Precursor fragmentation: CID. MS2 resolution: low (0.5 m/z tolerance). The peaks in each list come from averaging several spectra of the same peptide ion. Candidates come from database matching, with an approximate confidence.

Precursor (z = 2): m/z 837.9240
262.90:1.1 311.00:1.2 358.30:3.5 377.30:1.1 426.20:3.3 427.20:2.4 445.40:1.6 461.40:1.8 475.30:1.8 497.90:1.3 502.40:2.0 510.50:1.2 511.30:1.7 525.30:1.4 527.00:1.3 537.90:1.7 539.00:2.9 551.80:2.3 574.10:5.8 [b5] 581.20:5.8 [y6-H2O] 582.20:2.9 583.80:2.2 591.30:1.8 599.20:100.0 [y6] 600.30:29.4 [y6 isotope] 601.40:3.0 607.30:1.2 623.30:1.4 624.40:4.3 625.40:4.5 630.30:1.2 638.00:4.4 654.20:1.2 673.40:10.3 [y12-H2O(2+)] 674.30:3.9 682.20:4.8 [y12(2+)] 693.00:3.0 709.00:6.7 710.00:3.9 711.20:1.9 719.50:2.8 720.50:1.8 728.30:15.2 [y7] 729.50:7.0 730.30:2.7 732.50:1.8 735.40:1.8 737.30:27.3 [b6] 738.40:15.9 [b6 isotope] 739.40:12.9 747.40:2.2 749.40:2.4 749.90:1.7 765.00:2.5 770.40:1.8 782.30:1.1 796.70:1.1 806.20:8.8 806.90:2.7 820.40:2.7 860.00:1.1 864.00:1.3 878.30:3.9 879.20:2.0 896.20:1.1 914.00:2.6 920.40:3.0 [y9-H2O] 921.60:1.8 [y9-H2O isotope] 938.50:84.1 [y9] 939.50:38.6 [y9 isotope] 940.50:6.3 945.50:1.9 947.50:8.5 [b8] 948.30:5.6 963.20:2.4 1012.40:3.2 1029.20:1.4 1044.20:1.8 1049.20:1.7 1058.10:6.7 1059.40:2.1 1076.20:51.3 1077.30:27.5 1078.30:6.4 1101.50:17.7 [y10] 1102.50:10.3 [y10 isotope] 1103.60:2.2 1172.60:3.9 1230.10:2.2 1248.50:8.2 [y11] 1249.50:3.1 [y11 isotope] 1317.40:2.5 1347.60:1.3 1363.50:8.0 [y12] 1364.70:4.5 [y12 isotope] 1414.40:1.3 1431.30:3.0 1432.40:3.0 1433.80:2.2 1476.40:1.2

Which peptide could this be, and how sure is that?
VVIDM(+15.99)YPLEPGSNPK
Conf.: 99%
Competing matches: none

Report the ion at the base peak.
m/z 599.20 represents y6, namely the last 6 residues (PGSNPK), charge 1+.

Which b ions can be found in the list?
b5, b6 and b8.

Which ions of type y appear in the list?
y6, y7, y9, y10, y11 and y12.